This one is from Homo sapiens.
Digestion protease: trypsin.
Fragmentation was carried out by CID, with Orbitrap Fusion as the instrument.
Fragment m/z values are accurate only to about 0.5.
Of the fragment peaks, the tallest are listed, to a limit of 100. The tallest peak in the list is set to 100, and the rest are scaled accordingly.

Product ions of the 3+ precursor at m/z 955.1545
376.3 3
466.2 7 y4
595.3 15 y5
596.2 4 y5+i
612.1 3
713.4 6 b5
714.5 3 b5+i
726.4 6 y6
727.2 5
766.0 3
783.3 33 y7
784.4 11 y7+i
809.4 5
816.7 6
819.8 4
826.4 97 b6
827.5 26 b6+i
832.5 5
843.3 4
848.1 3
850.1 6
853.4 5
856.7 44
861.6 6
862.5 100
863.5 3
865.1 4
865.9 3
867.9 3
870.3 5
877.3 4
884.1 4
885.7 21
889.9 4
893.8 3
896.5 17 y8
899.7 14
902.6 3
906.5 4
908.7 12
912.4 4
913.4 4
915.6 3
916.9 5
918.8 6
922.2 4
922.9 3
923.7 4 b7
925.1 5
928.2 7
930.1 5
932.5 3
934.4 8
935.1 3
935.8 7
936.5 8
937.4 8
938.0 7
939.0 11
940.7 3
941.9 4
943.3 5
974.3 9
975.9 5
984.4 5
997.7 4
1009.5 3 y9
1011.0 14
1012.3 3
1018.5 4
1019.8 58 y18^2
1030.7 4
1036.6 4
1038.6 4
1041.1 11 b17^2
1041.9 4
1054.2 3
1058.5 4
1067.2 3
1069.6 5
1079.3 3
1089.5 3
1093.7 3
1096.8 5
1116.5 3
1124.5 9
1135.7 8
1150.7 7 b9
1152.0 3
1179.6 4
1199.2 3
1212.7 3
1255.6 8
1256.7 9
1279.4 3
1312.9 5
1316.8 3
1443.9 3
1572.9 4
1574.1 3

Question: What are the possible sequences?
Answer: (+229.16)-LSPDAIPGK(+42.01)WTSQDSLLGMEFSGR, probability 0.99

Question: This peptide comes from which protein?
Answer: Fatty acid synthase (FASN, P49327), residues 1583 to 1606.

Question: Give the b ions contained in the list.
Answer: b5, b6, b7, b9 and b17.

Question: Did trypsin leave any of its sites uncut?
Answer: None were missed.

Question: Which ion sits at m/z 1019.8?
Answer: m/z 1019.8 represents y18^2, namely the last 18 residues (PGKWTSQDSLLGMEFSGR), charge 2+.